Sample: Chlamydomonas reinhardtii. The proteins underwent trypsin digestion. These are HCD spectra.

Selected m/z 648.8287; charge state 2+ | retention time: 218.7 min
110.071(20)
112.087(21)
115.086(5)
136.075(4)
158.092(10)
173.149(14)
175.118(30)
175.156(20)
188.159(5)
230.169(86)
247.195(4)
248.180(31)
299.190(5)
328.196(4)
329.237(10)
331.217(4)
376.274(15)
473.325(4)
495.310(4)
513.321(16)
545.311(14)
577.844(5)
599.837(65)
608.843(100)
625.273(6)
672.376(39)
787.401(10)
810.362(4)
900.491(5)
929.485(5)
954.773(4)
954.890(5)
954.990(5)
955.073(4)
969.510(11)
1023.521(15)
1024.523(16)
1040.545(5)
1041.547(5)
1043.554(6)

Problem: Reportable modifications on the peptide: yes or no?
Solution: Yes. Modification(s): a TMT 6/10/11-plex tag on the N-terminus and phosphorylation on S1.

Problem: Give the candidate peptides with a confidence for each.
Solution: (tmt)-S(ph)LDANAAGLR, probability 99%

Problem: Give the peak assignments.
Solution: 112.087 [imm(R-17)], 158.092 [y(1)-17], 175.118 [y(1)], 230.169 [cleaved tag], 328.196 [y(3)-17], 599.837 [prec-98(2+)], 625.273 [b(3)], 672.376 [y(7)], 787.401 [y(8)], 810.362 [b(5)], 900.491 [y(9)]

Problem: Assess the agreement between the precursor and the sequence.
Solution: Calculation gives m/z 648.8292, hence an error of -0.7 ppm.

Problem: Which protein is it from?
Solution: EF-hand domain-containing protein (CHLRE_03g144607v5, A0A2K3DV58), residues 8 to 17.

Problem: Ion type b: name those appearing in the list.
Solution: b3 and b5.

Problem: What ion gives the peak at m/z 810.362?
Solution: Ion b(5) is the peak at m/z 810.362: the first 5 residues (SLDAN), charge 1+.